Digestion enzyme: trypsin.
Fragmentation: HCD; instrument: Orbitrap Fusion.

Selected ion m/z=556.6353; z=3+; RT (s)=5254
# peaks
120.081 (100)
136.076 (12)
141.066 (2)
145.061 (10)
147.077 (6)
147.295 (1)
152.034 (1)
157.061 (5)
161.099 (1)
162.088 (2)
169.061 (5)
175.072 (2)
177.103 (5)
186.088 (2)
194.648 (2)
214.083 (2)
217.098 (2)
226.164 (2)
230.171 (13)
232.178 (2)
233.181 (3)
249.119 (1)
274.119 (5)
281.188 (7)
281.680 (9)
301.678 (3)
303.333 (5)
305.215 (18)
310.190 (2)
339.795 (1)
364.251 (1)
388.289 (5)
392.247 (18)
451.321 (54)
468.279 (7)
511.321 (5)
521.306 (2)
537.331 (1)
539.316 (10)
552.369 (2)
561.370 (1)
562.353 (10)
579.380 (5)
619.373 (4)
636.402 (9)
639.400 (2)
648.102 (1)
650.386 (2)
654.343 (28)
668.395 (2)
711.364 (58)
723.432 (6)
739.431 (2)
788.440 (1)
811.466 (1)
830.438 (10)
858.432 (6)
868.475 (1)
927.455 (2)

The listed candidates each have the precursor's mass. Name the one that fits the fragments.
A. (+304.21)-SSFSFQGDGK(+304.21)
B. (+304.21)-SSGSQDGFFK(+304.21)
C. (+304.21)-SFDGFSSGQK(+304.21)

Answer: C
How many b and y ions match? 3 for A, 3 for B and 10 for C.

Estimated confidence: secure, 99%
Fragment ions: 120.081 [imm. F], 145.061 [int SG], 147.077 [int SS-CO], 157.061 [int SS-H2O], 175.072 [int SS], 186.088 [int GQ], 226.164 [y1++], 281.680 [y2-NH3++], 305.215 [cleaved tag], 310.190 [y3-NH3++], 364.251 [a1+], 392.247 [b1+], 451.321 [y1+], 511.321 [a2+], 521.306 [b2-H2O+], 539.316 [b2+], 561.370 [y2-H2O+], 562.353 [y2-NH3+], 579.380 [y2+], 619.373 [y3-NH3+], 636.402 [y3+], 654.343 [b3+], 711.364 [b4+], 723.432 [y4+], 830.438 [a5+], 858.432 [b5+], 927.455 [b6-H2O+]